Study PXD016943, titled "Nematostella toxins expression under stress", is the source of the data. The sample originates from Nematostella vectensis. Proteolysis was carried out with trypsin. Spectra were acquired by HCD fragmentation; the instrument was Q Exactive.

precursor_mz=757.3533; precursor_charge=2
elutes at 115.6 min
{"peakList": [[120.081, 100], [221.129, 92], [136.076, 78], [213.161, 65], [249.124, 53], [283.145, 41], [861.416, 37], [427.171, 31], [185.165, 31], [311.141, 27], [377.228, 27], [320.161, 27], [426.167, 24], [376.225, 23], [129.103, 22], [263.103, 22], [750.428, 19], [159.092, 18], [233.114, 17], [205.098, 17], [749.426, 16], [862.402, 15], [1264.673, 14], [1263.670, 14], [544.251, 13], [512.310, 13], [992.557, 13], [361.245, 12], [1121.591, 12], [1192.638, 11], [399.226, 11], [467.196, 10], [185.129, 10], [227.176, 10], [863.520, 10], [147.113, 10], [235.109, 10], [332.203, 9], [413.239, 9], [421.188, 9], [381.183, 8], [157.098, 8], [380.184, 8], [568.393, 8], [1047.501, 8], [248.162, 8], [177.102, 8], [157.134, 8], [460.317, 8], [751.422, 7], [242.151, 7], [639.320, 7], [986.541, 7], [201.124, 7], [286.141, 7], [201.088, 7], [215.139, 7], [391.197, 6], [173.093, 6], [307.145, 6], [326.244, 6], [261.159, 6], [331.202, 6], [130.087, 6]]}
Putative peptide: FGFDWPETLNC[+57.0215]K
Probability: 90%
Not ruled out: n/a
Intensity explained: 21%
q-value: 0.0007
Measured neutral mass: 1512.692 Da
Residues the ladder does not order: F1-G2, F3-D4, P6-L9
Ions assigned:
y1+ 147.113
y2+ 307.145
y3+ 421.188
y7+ 861.416
y8+ 1047.501
b2+ 205.098
b4+ 467.196
y1-H2O+ 129.103
y1-NH3+ 130.087
a2+ 177.102
imm(F) 120.081
imm(W) 159.092